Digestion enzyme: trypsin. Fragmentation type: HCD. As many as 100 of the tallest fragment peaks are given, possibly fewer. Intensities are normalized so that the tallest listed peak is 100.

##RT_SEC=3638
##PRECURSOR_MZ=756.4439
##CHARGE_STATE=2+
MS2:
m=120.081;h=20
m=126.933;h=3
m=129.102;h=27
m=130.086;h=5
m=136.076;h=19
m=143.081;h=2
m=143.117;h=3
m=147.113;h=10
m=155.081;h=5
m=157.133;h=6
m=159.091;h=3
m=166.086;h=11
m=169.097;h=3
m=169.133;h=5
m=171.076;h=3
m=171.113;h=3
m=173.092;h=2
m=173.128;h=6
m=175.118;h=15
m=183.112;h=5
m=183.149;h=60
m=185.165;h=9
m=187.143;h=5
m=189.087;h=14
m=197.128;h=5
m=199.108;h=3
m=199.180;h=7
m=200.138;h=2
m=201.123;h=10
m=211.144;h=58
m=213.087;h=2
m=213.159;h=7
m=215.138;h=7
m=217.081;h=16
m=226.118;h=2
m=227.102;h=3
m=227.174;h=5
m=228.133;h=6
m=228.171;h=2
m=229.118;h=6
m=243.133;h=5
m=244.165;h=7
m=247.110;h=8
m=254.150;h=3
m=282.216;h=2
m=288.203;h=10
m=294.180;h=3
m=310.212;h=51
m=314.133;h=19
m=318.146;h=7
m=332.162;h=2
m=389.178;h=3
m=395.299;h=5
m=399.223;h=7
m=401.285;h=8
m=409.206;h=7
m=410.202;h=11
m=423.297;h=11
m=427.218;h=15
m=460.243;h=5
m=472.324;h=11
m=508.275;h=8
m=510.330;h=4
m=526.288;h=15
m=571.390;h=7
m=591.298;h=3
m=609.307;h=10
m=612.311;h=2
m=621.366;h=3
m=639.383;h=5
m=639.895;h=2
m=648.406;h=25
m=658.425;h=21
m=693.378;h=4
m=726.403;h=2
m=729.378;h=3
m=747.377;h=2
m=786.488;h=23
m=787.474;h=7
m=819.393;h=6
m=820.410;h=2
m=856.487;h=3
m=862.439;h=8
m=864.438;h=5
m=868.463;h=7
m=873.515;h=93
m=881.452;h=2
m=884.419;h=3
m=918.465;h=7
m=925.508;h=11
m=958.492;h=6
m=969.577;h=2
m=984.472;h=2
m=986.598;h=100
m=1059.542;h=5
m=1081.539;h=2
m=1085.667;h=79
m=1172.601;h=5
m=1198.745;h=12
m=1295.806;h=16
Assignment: SEPIVLSQSVAILR
ID confidence: confident
Other candidates: -
Calculated monoisotopic mass: 1510.8719 Da
Intensity explained: 70%
Cleavages seen: 12 of 13
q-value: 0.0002
Labelled peaks:
* 143.117 = internal-VA-CO
* 171.113 = internal-VA
* 173.128 = internal-LS-CO
* 175.118 = y1
* 183.112 = internal-LS-H2O
* 183.149 = internal-PI-CO
* 185.165 = internal-IV-CO
* 189.087 = a2
* 199.108 = internal-EP-CO
* 199.180 = internal-IL-CO
* 201.123 = internal-LS
* 211.144 = internal-PI
* 213.159 = internal-IV
* 217.081 = b2
* 227.102 = internal-EP
* 227.174 = internal-IL
* 288.203 = y2
* 310.212 = internal-PIV
* 314.133 = b3
* 399.223 = a4
* 401.285 = y3
* 409.206 = b4-H2O
* 423.297 = internal-PIVL
* 427.218 = b4
* 472.324 = y4
* 508.275 = b5-H2O
* 510.330 = internal-PIVLS
* 526.288 = b5
* 571.390 = y5
* 621.366 = b6-H2O
* 639.895 = y12-NH3 2+
* 648.406 = y12 2+
* 658.425 = y6
* 726.403 = b7
* 786.488 = y7
* 856.487 = y8-NH3
* 873.515 = y8
* 969.577 = y9-NH3
* 986.598 = y9
* 1085.667 = y10
* 1198.745 = y11
* 1295.806 = y12